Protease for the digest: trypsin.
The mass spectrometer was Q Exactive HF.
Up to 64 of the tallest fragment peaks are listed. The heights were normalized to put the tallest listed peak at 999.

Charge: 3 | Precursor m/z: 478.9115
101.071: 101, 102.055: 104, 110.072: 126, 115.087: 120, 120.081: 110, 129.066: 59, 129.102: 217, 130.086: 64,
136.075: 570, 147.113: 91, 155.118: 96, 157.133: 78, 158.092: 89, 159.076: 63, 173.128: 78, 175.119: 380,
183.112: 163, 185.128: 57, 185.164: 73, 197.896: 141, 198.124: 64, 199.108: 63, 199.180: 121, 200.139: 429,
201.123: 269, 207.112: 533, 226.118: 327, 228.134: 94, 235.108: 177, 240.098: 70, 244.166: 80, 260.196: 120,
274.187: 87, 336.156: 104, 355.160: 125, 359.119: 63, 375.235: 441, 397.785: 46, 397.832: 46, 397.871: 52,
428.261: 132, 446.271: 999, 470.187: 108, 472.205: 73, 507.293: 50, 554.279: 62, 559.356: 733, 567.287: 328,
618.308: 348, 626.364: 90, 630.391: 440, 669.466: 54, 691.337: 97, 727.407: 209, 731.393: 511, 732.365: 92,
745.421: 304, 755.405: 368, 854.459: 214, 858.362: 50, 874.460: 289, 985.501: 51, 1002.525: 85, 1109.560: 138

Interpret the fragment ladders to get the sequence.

Neutral mass 1433.713 Da (precursor m/z 478.9115, 3+).

The y ions, taken from the C-terminus, build up from water plus a proton (19.018):
y1 175.119: +156.101 = R
y2 274.187: +99.068 = V
y3 375.235: +101.048 = T
y4 446.271: +71.036 = A
y5 559.356: +113.085 = L/I
y6 630.391: +71.035 = A
y7 745.421: +115.030 = possibly D
y8 874.460: +129.039 = E
y9 1002.525: +128.065 = Q
Subtracting the last y ion from MH+: 432.19 = residues not identified by this step

b series from the N-terminal end, starting value H+ (1.007):
b2 235.108: +234.101 = a gap consistent with A + Y, or F + S, or H + P
b3 336.156: +101.048 = T

b 336.156 plus y 1002.525 differs from the neutral mass plus two protons by 97.05 = P

The steps fix [gap 234.101]TPQE[gap 115.030]ALATVR, where a mass stands for residues that they leave open. L stands for leucine or isoleucine, which have the same mass.

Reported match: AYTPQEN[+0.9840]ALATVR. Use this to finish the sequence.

234.101 Da is AY, whose residues add up to 234.100.
115.030 Da is N[+0.9840], whose residues add up to 115.027.
Total: 1433.715 Da calculated, 1433.713 Da from the precursor.

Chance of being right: 99%
Ion assignments: 446.271: y4; 559.356: y5; 136.075: Y immonium; 207.112: a2; 375.235: y3; 630.391: y6; 175.119: y1; 226.118: PQ internal; 745.421: y7; 874.460: y8; 201.123: TV internal; 727.407: y7-H2O; 235.108: b2; 183.112: TV-H2O internal; 428.261: y4-H2O; 355.160: PQE internal; 470.187: PQEN[+0.9840] internal; 336.156: b3; 102.055: E immonium; 101.071: Q immonium; 158.092: y1-NH3; 274.187: y2; 1002.525: y9; 173.128: TV-CO internal; 157.133: AL-CO internal; 198.124: PQ-CO internal; 199.108: TP internal; 185.128: AL internal; 985.501: y9-NH3; 858.362: b8-H2O